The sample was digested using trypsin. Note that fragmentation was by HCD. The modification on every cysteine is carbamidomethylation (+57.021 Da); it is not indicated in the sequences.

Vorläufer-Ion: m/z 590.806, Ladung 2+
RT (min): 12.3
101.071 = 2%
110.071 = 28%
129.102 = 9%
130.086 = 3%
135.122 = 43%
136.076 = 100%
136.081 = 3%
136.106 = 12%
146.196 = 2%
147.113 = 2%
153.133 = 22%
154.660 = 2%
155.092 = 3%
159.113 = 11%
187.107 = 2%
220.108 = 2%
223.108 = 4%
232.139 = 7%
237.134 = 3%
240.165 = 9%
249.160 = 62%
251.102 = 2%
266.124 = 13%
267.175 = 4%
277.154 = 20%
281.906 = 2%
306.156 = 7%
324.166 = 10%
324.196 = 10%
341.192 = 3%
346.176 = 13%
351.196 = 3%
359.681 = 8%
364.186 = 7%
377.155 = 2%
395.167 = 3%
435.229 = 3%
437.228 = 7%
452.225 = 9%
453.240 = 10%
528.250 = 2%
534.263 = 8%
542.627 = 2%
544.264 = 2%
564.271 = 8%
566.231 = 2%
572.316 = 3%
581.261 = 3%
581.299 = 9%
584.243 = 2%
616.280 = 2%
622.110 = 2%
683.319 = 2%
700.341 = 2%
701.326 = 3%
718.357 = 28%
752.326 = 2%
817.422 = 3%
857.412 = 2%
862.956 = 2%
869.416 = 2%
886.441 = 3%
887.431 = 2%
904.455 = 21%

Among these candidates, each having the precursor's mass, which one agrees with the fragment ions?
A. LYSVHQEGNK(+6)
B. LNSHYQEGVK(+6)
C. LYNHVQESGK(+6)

LYSVHQEGNK(+6), option A.

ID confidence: secure, 99%
Identified fragments: {"immonium Y": 136.076, "a_2": 249.160, "y_1-H2O": 135.122, "y_6": 718.357, "immonium H": 110.071, "y_1": 153.133, "y_8": 904.455, "b_2": 277.154, "b_3-H2O": 346.176, "internal HQ": 266.124, "y_1-NH3": 136.106, "internal SV-CO": 159.113, "y_3": 324.196, "y_4": 453.240, "internal SVH": 324.166, "internal SVHQ": 452.225, "y_5": 581.299, "y_9²⁺": 534.263, "y_5-NH3": 564.271, "y_6²⁺": 359.681, "internal SVH-H2O": 306.156, "b_3": 364.186, "internal YS-CO": 223.108, "y_2": 267.175, "internal HQE": 395.167, "y_7": 817.422, "y_6-NH3": 701.326, "y_8-H2O": 886.441, "internal VH": 237.134, "y_4-H2O": 435.229, "internal HQE-H2O": 377.155, "y_6-H2O": 700.341, "immonium Q": 101.071, "b_7": 857.412, "y_8-NH3": 887.431, "internal YS": 251.102, "internal SV": 187.107}